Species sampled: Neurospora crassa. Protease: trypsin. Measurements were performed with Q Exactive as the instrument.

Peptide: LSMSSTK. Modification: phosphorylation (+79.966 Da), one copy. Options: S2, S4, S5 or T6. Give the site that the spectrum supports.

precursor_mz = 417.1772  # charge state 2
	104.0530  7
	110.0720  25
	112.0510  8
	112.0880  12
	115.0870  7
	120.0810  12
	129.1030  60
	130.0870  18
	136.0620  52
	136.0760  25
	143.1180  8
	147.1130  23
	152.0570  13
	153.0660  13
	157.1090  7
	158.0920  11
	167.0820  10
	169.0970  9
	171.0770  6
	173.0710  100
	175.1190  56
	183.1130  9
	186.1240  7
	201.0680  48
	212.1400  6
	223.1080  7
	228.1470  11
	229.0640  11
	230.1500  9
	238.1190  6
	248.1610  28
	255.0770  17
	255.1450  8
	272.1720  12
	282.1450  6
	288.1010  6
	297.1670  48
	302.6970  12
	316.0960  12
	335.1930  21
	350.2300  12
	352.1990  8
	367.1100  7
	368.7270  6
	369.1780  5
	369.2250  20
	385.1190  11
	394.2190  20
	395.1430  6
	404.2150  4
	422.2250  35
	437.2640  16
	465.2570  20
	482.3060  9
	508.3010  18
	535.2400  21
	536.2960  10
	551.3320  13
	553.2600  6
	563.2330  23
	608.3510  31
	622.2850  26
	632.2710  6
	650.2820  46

The answer is S2, corresponding to LS(+79.97)MSSTK. The modification must be on S2, not on S4, to fit y4 at 422.2250 and y5 at 553.2600. For y3 at 335.1930, y4 at 422.2250 and y5 at 553.2600, S2 gives a match and placement on S5 gives none. Evidence: y2 at 248.1610, y3 at 335.1930 and y4 at 422.2250. Fits S2. Does not fit T6.

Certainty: near certain
Peak identities: imm(M) (104.0530), y1-H2O (129.1030), y1-NH3 (130.0870), y1 (147.1130), b2-H3PO4 (183.1130), y2-H2O (230.1500), y2 (248.1610), y3 (335.1930), y4-H2O (404.2150), y4 (422.2250), y5 (553.2600), y6-H3PO4 (622.2850)